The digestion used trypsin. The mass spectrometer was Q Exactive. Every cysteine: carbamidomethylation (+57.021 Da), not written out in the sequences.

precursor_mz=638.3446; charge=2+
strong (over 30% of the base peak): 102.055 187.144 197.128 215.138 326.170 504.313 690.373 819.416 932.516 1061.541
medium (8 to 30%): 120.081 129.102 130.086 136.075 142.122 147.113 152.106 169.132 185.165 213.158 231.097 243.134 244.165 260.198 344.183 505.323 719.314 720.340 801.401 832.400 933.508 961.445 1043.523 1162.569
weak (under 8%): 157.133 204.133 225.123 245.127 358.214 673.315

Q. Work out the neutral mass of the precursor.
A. 1274.675 Da, calculated as (m/z − 1.00728) × 2.

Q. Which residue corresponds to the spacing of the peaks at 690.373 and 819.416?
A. The gap equals 129.043 and corresponds to glutamate (E), which has a residue mass of 129.043.

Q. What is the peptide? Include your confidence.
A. LTEIEGEPFLK (99%)

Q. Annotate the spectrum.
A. imm E = 102.06, imm F = 120.08, y1-H2O = 129.10, y1-NH3 = 130.09, y1 = 147.11, a2 = 187.14, b2-H2O = 197.13, b2 = 215.14, int EI-H2O = 225.12, int TE = 231.10, int EI = 243.13, int PF = 245.13, y2 = 260.20, b3-H2O = 326.17, b3 = 344.18, int PFL = 358.21, y4 = 504.31, y6 = 690.37, y7-H2O = 801.40, y7 = 819.42, y8 = 932.52, y9-H2O = 1043.52, y9 = 1061.54

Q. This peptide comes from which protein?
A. Spore coat protein S (cotS, P46914), residues 222 to 232.